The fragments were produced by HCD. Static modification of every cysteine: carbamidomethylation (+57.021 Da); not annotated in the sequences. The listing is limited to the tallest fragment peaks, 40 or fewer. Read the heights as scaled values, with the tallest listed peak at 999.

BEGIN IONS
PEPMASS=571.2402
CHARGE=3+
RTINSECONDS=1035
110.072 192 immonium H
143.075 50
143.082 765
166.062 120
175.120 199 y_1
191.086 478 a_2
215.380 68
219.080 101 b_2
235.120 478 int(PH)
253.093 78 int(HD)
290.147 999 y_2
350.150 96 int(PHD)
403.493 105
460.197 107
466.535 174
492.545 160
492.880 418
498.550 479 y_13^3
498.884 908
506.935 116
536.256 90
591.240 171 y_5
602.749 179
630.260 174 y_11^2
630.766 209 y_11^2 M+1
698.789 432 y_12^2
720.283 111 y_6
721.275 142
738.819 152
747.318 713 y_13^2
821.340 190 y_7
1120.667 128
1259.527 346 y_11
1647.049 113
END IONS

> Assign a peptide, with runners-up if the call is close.
SMPHDVSHTEADDDR (99%)